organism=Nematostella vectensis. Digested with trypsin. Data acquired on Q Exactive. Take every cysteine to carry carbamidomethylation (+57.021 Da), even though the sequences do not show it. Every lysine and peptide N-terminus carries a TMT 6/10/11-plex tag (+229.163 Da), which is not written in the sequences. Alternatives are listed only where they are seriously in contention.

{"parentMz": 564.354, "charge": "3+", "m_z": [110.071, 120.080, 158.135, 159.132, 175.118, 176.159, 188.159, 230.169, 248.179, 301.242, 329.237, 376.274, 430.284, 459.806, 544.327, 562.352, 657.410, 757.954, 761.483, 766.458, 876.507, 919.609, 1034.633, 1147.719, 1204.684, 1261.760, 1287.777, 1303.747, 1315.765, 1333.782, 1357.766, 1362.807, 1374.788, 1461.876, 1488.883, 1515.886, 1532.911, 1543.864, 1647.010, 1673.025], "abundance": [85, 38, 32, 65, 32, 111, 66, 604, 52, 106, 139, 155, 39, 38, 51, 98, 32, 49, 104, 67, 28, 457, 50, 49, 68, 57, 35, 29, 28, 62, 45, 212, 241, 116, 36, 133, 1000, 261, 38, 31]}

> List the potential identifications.
  VTNLDKWK (prob. 99%)

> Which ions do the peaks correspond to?
y1 376.274
y2 562.352
y3 919.609
y4 1034.633
y5 1147.719
y6 1261.760
y7 1362.807
b1 329.237
b2 430.284
b3 544.327
b4 657.410
b7 1315.765
a1 301.242
a7 1287.777
tag ion 230.169

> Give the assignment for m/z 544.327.
Ion b3 is the peak at m/z 544.327: the first 3 residues (VTN), charge 1+.